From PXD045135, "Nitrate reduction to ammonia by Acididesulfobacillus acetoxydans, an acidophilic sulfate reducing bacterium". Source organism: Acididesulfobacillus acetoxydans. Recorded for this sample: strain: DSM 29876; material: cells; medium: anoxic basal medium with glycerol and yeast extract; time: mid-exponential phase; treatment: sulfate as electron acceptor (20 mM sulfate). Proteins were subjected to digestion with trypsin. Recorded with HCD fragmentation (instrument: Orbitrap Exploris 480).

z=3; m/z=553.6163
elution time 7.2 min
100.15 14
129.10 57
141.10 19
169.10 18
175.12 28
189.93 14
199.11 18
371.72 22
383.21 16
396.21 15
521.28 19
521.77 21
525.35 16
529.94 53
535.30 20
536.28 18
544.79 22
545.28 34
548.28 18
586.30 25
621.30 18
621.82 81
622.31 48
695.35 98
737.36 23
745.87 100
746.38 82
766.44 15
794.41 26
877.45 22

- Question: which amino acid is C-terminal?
  Arginine (R)

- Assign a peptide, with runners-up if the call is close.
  {"APTFAENGEPGKERR": "99%"}

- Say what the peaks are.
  [(745.87, "y13^2"), (695.35, "y12^2"), (621.82, "y11^2"), (529.94, "y14^3"), (175.12, "y1"), (794.41, "y14^2"), (586.30, "y10^2"), (737.36, "y13-NH3^2"), (371.72, "y6^2"), (521.77, "y9^2"), (141.10, "a2"), (169.10, "b2"), (199.11, "internal PT")]